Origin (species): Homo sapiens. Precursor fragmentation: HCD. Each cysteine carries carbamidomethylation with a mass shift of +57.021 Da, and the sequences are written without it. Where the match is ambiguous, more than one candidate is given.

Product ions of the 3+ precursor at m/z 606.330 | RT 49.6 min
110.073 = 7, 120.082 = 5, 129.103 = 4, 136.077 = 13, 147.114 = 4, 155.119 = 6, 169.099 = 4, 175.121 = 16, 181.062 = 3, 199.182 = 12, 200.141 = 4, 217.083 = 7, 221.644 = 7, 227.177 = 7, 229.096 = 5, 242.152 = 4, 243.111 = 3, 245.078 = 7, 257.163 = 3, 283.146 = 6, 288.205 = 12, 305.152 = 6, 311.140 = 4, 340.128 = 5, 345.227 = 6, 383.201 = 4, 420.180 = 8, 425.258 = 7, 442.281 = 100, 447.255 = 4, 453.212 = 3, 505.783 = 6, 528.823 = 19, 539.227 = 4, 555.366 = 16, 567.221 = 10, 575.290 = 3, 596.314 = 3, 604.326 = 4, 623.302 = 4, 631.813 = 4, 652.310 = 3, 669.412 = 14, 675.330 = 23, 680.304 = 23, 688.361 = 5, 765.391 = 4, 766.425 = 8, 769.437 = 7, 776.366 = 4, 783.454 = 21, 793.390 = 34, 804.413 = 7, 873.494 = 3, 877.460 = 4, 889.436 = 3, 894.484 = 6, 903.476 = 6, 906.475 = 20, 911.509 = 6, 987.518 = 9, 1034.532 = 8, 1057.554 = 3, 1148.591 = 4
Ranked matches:
* DEANHLLLQNNLPAVR - 99%
Modified residues: none
Calculated mass: 1815.9591 Da
Cleavages seen: 11 of 15
From protein: T-complex protein 1 subunit epsilon (CCT5, P48643)
Location: 308-323
Taxon: Homo sapiens
Peak assignments: 110.073 (Imm-H), 169.099 (PA internal), 175.121 (y1), 199.182 (LL-CO internal), 217.083 (a2), 221.644 (y4 2+), 227.177 (LL internal), 229.096 (NN internal), 242.152 (LQ internal), 243.111 (QN internal), 245.078 (b2), 257.163 (y2-NH3), 345.227 (y3), 425.258 (y4-NH3), 442.281 (y4), 539.227 (a5), 555.366 (y5), 567.221 (b5), 623.302 (b11-NH3 2+), 631.813 (b11 2+), 652.310 (a6), 669.412 (y6), 680.304 (b6), 688.361 (b12 2+), 765.391 (a7), 766.425 (y7-NH3), 776.366 (b7-NH3), 783.454 (y7), 793.390 (b7), 894.484 (y8-NH3), 906.475 (b8), 911.509 (y8), 1034.532 (b9), 1148.591 (b10)